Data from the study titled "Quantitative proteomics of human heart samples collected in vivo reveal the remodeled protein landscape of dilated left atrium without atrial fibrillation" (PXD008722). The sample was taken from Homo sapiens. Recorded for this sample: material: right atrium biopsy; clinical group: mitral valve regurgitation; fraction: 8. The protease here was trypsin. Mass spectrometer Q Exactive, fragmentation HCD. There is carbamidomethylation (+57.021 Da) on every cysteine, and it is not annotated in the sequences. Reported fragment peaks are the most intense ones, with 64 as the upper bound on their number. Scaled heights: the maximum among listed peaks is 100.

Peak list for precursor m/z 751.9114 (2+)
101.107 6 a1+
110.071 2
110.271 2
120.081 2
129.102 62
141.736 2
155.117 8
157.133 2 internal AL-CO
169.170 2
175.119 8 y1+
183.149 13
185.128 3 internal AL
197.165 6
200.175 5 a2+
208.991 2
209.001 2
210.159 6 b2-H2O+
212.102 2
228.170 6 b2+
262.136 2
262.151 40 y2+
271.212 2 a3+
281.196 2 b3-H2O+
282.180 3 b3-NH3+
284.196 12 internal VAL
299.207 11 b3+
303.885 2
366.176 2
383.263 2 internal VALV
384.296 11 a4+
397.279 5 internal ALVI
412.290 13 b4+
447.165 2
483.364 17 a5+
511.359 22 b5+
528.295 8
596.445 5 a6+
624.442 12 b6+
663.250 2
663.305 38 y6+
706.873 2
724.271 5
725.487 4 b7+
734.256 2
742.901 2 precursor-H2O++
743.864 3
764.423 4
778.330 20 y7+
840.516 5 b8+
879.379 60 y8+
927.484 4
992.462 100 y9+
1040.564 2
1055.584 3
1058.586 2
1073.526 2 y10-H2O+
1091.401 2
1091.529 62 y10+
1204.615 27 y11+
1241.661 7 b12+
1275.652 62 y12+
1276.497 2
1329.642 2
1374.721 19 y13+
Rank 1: KVALVITDGQTDSR
Confidence in the match: confident
Could also be: -
Modifications: none | Precursor error: -1.2 ppm | Intensity explained: 79% | Backbone bonds with an ion: 10 of 13 | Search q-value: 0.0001 | Protein match: Collagen alpha-1(XXVIII) chain (COL28A1, Q2UY09) | Location: 897-910 | Organism: Homo sapiens | Measured neutral mass: 1501.808 Da